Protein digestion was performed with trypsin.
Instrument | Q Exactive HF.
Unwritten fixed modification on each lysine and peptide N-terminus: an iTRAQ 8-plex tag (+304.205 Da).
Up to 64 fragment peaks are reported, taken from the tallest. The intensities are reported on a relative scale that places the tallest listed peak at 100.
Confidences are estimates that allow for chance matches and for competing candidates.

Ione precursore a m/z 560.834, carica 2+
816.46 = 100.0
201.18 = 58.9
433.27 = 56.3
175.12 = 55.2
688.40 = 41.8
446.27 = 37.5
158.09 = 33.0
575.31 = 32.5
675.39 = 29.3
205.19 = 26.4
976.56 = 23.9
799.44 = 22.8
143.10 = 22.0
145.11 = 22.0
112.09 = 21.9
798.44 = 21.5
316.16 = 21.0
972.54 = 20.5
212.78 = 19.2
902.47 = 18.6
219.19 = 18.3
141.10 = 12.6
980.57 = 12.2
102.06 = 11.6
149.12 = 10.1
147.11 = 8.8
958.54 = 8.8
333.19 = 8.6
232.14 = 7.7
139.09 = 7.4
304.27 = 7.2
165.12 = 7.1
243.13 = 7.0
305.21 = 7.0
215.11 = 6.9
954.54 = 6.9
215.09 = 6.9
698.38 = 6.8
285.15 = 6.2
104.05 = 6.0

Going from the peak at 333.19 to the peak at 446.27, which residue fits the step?
The difference is 113.08, which corresponds to leucine or isoleucine (L/I), residue mass 113.08.

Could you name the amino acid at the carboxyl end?
Arginine, written R.

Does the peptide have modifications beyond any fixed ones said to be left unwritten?
No, none to report.

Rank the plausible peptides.
* QLEITGR: very high

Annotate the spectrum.
ion	m/z
imm. E	102.06
imm. R-NH3	112.09
y1-NH3	158.09
y1	175.12
y2-NH3	215.11
y2	232.14
cleaved tag	305.21
y3-NH3	316.16
y3	333.19
b1	433.27
y4	446.27
y5	575.31
b3	675.39
y6	688.40

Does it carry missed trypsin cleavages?
Zero.

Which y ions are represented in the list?
y1, y2, y3, y4, y5 and y6.